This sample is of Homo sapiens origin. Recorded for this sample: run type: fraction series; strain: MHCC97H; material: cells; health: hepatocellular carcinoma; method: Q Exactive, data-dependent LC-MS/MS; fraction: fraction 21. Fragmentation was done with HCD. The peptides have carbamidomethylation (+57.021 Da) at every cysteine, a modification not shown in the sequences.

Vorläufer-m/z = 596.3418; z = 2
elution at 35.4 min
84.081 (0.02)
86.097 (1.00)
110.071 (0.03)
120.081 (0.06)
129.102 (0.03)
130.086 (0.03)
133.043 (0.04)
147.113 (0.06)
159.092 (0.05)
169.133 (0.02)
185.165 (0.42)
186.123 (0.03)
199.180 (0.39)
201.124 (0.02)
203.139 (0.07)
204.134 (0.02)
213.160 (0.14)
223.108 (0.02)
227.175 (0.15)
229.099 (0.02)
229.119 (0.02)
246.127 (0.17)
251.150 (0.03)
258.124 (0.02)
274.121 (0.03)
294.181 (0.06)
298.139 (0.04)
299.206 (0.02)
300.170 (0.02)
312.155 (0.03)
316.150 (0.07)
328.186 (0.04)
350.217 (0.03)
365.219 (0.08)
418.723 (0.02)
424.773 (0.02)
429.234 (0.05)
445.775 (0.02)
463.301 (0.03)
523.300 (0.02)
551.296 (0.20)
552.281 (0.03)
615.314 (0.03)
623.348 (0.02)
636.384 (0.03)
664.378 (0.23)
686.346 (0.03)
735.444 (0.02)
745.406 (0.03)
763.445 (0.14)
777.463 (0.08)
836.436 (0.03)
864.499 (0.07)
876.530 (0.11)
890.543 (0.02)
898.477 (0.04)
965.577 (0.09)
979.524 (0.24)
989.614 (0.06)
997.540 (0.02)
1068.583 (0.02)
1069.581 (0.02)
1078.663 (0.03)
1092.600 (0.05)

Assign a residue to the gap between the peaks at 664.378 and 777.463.
The distance between the peaks is 113.085, which fits the residue mass of leucine or isoleucine (L/I), 113.084.

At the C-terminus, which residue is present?
The residue is lysine (K).

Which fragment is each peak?
immonium K-NH3 (84.08) | immonium L/I (86.10) | immonium F (120.08) | y1-H2O (129.10) | y1-NH3 (130.09) | y1 (147.11) | immonium W (159.09) | a2 (185.17) | internal II-CO (199.18) | internal SI (201.12) | b2 (213.16) | internal II (227.18) | internal LD (229.12) | internal WA (258.12) | y2 (294.18) | internal LDS-H2O (298.14) | internal IW (300.17) | internal LDS (316.15) | b3 (328.19) | y3 (365.22) | internal LDSI (429.23) | y4 (551.30) | y5 (664.38) | y6 (777.46) | y7 (864.50) | y8 (979.52) | y9 (1092.60)

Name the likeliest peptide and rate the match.
* VLDSIIWAFK (prob. 99%)